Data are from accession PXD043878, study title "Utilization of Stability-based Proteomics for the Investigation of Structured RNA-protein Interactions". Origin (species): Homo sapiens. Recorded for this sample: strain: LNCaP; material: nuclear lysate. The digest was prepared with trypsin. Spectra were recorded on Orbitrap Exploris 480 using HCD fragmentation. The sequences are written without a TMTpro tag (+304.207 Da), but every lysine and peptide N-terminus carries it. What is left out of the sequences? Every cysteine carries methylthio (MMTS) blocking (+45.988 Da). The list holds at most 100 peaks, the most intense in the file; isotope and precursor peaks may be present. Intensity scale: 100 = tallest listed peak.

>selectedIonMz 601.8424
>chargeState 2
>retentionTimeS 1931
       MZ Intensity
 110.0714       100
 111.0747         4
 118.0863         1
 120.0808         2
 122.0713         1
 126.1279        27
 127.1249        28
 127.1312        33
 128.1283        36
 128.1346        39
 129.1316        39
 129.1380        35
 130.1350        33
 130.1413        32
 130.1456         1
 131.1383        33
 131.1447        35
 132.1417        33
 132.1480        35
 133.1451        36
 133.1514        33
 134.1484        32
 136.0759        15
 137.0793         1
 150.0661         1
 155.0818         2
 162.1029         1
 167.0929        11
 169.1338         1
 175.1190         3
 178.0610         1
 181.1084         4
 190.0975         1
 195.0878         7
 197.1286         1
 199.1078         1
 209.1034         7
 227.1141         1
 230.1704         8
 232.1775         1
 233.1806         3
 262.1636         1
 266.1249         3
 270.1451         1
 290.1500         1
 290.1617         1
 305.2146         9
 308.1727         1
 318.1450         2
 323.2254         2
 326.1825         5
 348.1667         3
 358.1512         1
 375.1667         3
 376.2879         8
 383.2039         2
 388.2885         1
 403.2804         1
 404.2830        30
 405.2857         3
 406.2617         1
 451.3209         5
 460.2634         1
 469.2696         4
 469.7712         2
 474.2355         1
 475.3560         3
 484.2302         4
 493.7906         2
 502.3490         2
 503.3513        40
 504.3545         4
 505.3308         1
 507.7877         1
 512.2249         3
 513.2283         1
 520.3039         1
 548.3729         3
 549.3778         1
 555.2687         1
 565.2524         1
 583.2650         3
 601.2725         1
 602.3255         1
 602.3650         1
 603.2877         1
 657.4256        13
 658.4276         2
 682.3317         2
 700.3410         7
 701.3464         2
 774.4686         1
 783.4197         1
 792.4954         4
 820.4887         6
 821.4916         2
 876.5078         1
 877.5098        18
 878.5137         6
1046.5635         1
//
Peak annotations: 118.09 y1+ +V | 326.18 y3+ +HA | 383.20 y4+ +G | 700.34 y7+ +PGY | 404.28 b1+ +V | 503.35 b2+ +V | 657.43 b4+ +PG | 820.49 b5+ +Y | 877.51 b6+ +G | 507.79 b7++ +H | 308.17 y3-H2O+ | 376.29 a1+ | 475.36 a2+ | 792.50 a5+ | 155.08 internal PG | 167.09 internal GH-CO | 169.13 internal VP-CO | 181.11 internal HA-CO | 195.09 internal GH | 197.13 internal VP | 209.10 internal HA | 266.12 internal GHA | 318.15 internal PGY | 358.15 internal YGH | 375.17 internal PGYG | 512.22 internal PGYGH | 583.27 internal PGYGHA | 110.07 H immonium | 136.08 Y immonium | 305.21 intact tag | 126.13 tag reporter | 127.12 tag reporter | 127.13 tag reporter | 128.13 tag reporter | 128.13 tag reporter | 129.13 tag reporter | 129.14 tag reporter | 130.14 tag reporter | 130.14 tag reporter | 130.15 tag reporter | 131.14 tag reporter | 131.14 tag reporter | 132.14 tag reporter | 132.15 tag reporter | 133.15 tag reporter | 133.15 tag reporter | 134.15 tag reporter | 111.07 H immonium isotope | 137.08 Y immonium isotope | 405.29 b1+ isotope | 504.35 b2+ isotope | 513.23 internal PGYGH isotope | 658.43 b4+ isotope | 701.35 y7+ isotope | 821.49 b5+ isotope | 878.51 b6+ isotope
Peptide candidates:
1) VVPGYGHAV	99%
PTMs: only the fixed ones
Chemical formula: C50[13C]7H88N12[15N]2O14
Error: -6.4 ppm
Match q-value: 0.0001
Species: Homo sapiens
Measured neutral mass: 1201.670 Da
Order not fixed by the main ion series: P3-G4